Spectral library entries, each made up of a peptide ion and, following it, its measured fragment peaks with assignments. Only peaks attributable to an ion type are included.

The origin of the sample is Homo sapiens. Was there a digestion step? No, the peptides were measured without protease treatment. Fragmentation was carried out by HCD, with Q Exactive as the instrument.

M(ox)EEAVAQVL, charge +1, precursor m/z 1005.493
MZ 72.081 | rel_int 20 | annotation imm(V)
MZ 86.097 | rel_int 37 | annotation imm(L/I)
MZ 101.072 | rel_int 13 | annotation imm(Q)
MZ 132.102 | rel_int 9 | annotation y1+
MZ 242.150 | rel_int 10 | annotation int(AVA)
MZ 277.086 | rel_int 34 | annotation b2+
MZ 299.172 | rel_int 18 | annotation int(VAQ)
MZ 300.156 | rel_int 9 | annotation int(EAV)
MZ 330.130 | rel_int 11 | annotation int(EEA)
MZ 370.208 | rel_int 8 | annotation int(AVAQ)
MZ 406.127 | rel_int 36 | annotation b3+
MZ 413.166 | rel_int 10 | annotation b4-CH4SO+
MZ 459.158 | rel_int 8 | annotation b4-H2O+
MZ 477.164 | rel_int 100 | annotation b4+
MZ 512.237 | rel_int 14 | annotation b5-CH4SO+
MZ 548.240 | rel_int 27 | annotation a5+
MZ 558.219 | rel_int 15 | annotation b5-H2O+
MZ 576.233 | rel_int 68 | annotation b5+
MZ 583.269 | rel_int 17 | annotation b6-CH4SO+
MZ 619.278 | rel_int 10 | annotation a6+
MZ 647.270 | rel_int 43 | annotation b6+
MZ 711.331 | rel_int 12 | annotation b7-CH4SO+
MZ 775.326 | rel_int 49 | annotation b7+
MZ 856.390 | rel_int 8 | annotation b8-H2O+
MZ 874.394 | rel_int 42 | annotation b8+
Confidence: 0.99

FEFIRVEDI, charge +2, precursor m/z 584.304
MZ 84.045 | rel_int 4 | annotation imm(E-H2O)
MZ 86.097 | rel_int 67 | annotation imm(L/I)
MZ 102.055 | rel_int 11 | annotation imm(E)
MZ 120.081 | rel_int 100 | annotation imm(F)
MZ 132.102 | rel_int 23 | annotation y1+
MZ 217.082 | rel_int 5 | annotation int(ED-CO)
MZ 229.118 | rel_int 5 | annotation y2-H2O+
MZ 245.077 | rel_int 3 | annotation int(ED)
MZ 247.129 | rel_int 16 | annotation y2+
MZ 249.123 | rel_int 63 | annotation a2+
MZ 277.118 | rel_int 41 | annotation b2+
MZ 358.159 | rel_int 4 | annotation y3-H2O+
MZ 424.186 | rel_int 5 | annotation b3+
MZ 613.327 | rel_int 3 | annotation y5-H2O+
MZ 631.342 | rel_int 13 | annotation y5+
MZ 693.368 | rel_int 5 | annotation b5+
MZ 744.426 | rel_int 17 | annotation y6+
MZ 891.493 | rel_int 76 | annotation y7+
MZ 1002.524 | rel_int 6 | annotation y8-H2O+
MZ 1020.538 | rel_int 16 | annotation y8+
MZ 1036.515 | rel_int 14 | annotation b8+
Confidence: 0.99